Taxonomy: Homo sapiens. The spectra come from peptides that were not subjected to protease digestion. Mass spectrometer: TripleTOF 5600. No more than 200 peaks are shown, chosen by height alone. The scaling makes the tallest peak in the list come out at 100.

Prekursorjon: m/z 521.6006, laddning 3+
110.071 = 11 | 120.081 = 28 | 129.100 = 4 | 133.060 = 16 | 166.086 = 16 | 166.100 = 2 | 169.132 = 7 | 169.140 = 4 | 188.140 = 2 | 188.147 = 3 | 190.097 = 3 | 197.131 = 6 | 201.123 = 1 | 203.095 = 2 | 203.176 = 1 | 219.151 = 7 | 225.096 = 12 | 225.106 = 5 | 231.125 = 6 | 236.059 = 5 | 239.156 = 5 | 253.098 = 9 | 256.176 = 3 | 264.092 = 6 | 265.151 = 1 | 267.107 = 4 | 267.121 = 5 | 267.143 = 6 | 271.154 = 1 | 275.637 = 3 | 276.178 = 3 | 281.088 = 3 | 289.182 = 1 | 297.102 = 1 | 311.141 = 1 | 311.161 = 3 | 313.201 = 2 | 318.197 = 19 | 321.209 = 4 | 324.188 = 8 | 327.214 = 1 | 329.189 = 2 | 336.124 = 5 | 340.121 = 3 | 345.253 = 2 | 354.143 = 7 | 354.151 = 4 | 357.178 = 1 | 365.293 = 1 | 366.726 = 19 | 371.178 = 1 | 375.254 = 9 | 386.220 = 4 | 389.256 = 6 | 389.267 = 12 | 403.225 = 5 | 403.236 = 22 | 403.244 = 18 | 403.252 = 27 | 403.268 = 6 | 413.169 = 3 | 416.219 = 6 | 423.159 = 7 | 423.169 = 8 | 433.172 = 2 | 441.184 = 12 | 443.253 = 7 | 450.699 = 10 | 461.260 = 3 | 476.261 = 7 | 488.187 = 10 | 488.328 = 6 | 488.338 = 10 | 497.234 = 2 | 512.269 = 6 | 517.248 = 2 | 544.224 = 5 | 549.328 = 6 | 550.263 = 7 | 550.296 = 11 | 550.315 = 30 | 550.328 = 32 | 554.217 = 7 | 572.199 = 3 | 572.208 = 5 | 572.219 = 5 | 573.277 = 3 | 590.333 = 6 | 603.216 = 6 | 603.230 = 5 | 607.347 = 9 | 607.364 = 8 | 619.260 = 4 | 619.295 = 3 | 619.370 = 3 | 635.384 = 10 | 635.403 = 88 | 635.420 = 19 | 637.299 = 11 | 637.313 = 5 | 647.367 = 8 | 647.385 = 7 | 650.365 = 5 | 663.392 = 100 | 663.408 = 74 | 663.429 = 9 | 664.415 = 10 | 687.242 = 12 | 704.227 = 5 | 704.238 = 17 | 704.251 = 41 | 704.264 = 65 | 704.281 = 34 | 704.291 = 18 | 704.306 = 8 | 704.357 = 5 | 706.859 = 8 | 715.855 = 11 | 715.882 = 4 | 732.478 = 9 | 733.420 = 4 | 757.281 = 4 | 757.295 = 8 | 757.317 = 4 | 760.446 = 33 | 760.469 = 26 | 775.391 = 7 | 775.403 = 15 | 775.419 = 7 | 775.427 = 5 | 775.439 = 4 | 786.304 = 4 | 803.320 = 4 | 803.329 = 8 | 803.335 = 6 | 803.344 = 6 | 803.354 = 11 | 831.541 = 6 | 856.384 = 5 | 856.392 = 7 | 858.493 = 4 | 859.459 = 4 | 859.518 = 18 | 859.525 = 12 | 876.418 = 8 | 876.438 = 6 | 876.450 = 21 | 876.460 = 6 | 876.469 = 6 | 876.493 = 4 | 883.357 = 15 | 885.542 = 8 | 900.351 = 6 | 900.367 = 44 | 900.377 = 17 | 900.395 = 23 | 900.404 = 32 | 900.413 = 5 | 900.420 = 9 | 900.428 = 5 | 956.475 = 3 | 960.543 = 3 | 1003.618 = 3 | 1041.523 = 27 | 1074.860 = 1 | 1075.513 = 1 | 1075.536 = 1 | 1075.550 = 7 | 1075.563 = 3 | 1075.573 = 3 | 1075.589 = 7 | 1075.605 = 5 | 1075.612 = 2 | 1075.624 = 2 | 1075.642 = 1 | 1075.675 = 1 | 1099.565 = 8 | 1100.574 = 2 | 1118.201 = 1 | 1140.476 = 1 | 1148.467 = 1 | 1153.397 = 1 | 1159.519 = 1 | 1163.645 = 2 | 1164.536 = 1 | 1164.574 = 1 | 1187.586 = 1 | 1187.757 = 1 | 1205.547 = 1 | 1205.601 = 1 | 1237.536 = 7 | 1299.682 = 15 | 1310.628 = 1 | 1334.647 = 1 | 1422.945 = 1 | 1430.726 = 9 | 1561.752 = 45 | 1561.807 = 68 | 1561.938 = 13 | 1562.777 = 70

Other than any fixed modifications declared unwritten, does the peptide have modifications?
No reportable modification.

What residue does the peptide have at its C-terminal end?
Asparagine [N].

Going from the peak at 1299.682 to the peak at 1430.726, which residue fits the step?
The gap is 131.044, which matches methionine (M), residue mass 131.040.

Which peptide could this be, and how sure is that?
{"FVRFIPVTDHSMN": "almost certain, 99%"}

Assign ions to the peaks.
133.060 (y1) | 488.187 (y4) | 603.216 (y5) | 704.264 (y6) | 803.335 (y7) | 900.395 (y8) | 450.699 (y8^2) | 403.244 (b3) | 550.315 (b4) | 663.392 (b5) | 760.446 (b6) | 859.518 (b7) | 960.543 (b8) | 1075.589 (b9) | 1299.682 (b11) | 1430.726 (b12) | 715.855 (b12^2) | 687.242 (y6-NH3) | 786.304 (y7-NH3) | 883.357 (y8-NH3) | 386.220 (b3-NH3) | 267.143 (b4-NH3^2) | 706.859 (b12-H2O^2) | 219.151 (a2) | 375.254 (a3) | 635.403 (a5) | 1562.777 (parent) | 336.124 (TDH-H2O internal) | 340.121 (DHS internal) | 354.143 (TDH internal) | 550.263 (PVTDH internal) | 637.299 (PVTDHS internal) | 110.071 (imm. H) | 120.081 (imm. F)

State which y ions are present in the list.
y1, y4, y5, y6, y7 and y8.

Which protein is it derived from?
Discoidin domain-containing receptor 2 (DDR2, Q16832), residues 163 to 175.

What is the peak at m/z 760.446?
m/z 760.446, ion b6, the first 6 residues (FVRFIP), charge 1+.

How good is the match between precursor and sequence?
Theory gives m/z 521.5977; the error is then +5.6 ppm.